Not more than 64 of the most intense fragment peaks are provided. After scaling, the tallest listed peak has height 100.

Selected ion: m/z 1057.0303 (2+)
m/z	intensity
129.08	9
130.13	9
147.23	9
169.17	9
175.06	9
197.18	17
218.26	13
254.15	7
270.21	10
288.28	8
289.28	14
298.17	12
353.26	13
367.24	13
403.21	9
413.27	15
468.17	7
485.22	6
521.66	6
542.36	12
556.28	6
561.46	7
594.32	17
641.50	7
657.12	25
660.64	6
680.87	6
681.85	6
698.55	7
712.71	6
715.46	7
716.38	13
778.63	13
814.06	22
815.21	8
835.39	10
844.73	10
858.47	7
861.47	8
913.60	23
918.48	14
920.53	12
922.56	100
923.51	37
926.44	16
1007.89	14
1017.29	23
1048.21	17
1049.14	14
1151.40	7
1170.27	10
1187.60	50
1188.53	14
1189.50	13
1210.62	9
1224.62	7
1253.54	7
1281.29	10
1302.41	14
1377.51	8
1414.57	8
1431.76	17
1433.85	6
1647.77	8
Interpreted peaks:
147.23 y1
218.26 y2
289.28 y3
403.21 y4
561.46 y6
1187.60 y12
594.32 y12(2+)
1302.41 y13
1431.76 y14
716.38 y14(2+)
1647.77 y16
922.56 y18(2+)
1007.89 y20(2+)
270.21 b3
367.24 b4
926.44 b9
1253.54 b12
1414.57 y14-NH3
129.08 a2 or y1-H2O
1048.21 precursor-H2O(2+)
1188.53 y12 M+1
Candidate peptides:
#1 VGIPVTDEN[Deamidated]GNRLGESANAAK (prob. 90%)
Theoretical neutral mass: 2112.0447 Da | Mass error: +0.6 ppm | Bond coverage: 13 of 20 | From protein: Sideroflexin-1 (SFXN1, Q9H9B4) | Residues: 203-223 | Observed mass: 2112.046 Da | Residues the ladder does not order: G2-I3, T6-D7, G10-R12, L13-E15, S16-A17

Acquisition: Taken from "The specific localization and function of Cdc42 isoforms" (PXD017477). The sample under study is from Homo sapiens. The study asks whether the two splice isoforms of CDC42, the ubiquitous (CDC42u) and the brain isoform (CDC42b), bind different partners. GFP-tagged constitutively active forms of each isoform, and a GFP-only control, were expressed in HEK cells and pulled down with GFP-Trap beads. Co-precipitated proteins were identified by LC-MS/MS with 4 replicates per condition. Sample details: strain: HEK; material: cell lysate; extract: GFP-Trap immunoprecipitation, on-bead trypsin/LysC digest; time: 2 days after transfection. The proteins were cleaved with trypsin. Acquisition details: instrument Orbitrap Fusion, fragmentation HCD. Low-resolution MS/MS; allow 0.5 m/z on fragment masses.